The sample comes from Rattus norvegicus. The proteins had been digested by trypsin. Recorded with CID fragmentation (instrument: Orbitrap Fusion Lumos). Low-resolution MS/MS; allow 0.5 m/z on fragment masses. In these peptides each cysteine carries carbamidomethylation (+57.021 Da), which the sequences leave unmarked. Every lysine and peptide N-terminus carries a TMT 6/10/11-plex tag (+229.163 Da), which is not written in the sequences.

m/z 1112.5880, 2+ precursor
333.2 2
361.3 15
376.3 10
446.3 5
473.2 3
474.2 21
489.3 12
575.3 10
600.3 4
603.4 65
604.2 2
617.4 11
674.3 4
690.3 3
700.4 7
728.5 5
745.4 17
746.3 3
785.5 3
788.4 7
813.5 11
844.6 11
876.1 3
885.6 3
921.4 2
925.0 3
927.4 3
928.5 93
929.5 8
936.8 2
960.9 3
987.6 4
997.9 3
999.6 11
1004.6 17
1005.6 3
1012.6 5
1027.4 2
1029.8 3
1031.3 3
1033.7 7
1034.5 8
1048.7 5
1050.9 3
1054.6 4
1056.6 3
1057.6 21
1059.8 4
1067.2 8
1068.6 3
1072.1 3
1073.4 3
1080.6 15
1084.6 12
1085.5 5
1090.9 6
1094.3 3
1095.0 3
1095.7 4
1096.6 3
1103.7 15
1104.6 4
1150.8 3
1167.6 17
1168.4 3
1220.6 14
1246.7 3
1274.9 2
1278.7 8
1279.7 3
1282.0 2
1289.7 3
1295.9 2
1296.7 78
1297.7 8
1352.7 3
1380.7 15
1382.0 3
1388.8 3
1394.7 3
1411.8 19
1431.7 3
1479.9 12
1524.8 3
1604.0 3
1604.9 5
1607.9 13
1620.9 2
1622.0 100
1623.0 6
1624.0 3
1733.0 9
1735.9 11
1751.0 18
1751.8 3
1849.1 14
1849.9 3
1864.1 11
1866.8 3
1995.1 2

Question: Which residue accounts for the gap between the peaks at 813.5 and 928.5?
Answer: Delta = 115.0; match: aspartate (D) (residue mass 115.0).

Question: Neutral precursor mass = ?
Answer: Evaluating 2 × (m/z − 1.00728) gives 2223.161 Da.

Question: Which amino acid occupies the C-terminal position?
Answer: K, that is, lysine.

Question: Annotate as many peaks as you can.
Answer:
a1 333.2
b1 361.3
y1 376.3
a2 446.3
b2 474.2
y2 489.3
a3 575.3
b3 603.4
b3 iso1 604.2
y3 617.4
b4 700.4
y4-NH3 728.5
y4 745.4
y4 iso1 746.3
a5 785.5
b5 813.5
y5 844.6
y12^2+ 876.1
b6 928.5
b6 iso1 929.5
y6-NH3 987.6
y6 1004.6
y6 iso1 1005.6
b7 1057.6
p-H2O^2+ 1103.7
y7 1167.6
y7 iso1 1168.4
b8 1220.6
y8-H2O 1278.7
y8 1296.7
y8 iso1 1297.7
a9 1352.7
b9 1380.7
y9-NH3 1394.7
y9 1411.8
b10 1479.9
y10 1524.8
y11-H2O 1604.0
y11-NH3 1604.9
b11 1607.9
y11 1622.0
y11 iso1 1623.0
b12 1735.9
y12 1751.0
y12 iso1 1751.8
b13 1849.1
b13 iso1 1849.9
y13 1864.1

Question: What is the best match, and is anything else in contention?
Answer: MIEPIDEYCVQQLK
Certainty: almost certain
Competing matches: none

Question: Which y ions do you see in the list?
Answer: y1, y2, y3, y4, y5, y6, y7, y8, y9, y10, y11, y12 and y13.

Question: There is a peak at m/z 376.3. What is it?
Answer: For m/z 376.3, the assignment is y1: the last residue (K), charge 1+.